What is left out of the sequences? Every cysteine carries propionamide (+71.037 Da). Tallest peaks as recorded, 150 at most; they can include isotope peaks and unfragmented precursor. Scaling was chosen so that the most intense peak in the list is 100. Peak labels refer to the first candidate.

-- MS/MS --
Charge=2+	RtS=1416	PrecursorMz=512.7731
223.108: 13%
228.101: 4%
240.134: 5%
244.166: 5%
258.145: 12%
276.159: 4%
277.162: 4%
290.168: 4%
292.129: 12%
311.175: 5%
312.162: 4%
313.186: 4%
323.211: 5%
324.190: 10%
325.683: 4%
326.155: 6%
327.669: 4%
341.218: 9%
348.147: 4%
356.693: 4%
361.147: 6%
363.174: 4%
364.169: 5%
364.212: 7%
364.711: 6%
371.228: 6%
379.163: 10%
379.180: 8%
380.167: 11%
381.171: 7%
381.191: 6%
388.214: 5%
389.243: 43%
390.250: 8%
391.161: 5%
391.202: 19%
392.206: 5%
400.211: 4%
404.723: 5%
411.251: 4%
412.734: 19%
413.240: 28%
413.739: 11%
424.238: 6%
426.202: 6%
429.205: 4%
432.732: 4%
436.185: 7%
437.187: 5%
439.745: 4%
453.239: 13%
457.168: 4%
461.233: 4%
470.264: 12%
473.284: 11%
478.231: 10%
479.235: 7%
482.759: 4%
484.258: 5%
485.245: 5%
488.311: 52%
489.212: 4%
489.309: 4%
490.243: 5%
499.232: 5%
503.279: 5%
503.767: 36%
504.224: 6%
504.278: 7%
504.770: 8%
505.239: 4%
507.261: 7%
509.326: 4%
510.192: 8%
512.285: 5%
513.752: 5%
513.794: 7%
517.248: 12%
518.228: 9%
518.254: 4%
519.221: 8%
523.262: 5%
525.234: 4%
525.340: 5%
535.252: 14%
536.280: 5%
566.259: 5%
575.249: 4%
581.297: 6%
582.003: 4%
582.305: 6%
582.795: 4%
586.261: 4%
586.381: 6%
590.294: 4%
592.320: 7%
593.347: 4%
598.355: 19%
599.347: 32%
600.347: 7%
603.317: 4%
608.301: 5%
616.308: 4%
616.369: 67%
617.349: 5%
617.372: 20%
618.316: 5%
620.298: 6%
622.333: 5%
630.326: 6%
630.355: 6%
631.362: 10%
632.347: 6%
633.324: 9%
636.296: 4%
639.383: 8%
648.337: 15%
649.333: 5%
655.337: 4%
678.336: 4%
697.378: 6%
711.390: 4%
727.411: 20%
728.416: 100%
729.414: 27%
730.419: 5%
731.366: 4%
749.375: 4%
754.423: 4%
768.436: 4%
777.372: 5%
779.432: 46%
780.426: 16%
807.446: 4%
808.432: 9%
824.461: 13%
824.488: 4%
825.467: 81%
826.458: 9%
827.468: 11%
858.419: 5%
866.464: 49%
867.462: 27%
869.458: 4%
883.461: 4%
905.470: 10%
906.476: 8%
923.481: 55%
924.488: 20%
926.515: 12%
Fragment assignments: 616.37: y(5); 923.48: y(8); 488.31: y(4); 866.46: y(7); 779.43: y(6); 389.24: y(3); 503.77: parent-H2O²⁺; 599.35: y(5)-NH3; 867.46: y(7) 13C; 924.49: y(8) 13C; 617.37: y(5) 13C; 598.36: y(5)-H2O; 391.20: int YQV; 453.24: y(8)-H2O²⁺; 470.26: int QVLE; 258.15: y(2)-H2O; 478.23: int SYQV; 379.16: int SYQ; 905.47: y(8)-H2O; 341.22: int QVL; 519.22: b(5)-H2O; 906.48: y(8)-H2O 13C; 600.35: y(5)-NH3 13C; 436.19: int GSYQ; 479.24: int SYQV 13C; 371.23: y(3)-H2O; 391.16: b(4)-H2O; 392.21: int YQV 13C; 276.16: y(2); 636.30: b(6); 731.37: b(7)-H2O; 228.10: b(3)-H2O; 749.38: b(7)
Proposed peptide: TGSYQVLEK, 99%
Chemical formula: C45H73N11O16
Calculated monoisotopic mass: 1023.5237 Da
Mass error: +7.8 ppm
From protein: Arf-GAP with GTPase, ANK repeat and PH domain-containing protein 2 (AGAP2, Q99490)
Protein's organism: Homo sapiens
Neutral mass: 1023.532 Da
Cleavage: one end was not made by the enzyme

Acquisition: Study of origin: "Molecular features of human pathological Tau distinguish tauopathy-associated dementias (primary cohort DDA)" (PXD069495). The biological material was derived from Homo sapiens. Conditions of this sample: material: cerebral cortex; clinical group: Alzheimer disease; extract: sarkosyl-insoluble fraction. Enzyme: trypsin. Data were collected on timsTOF Pro.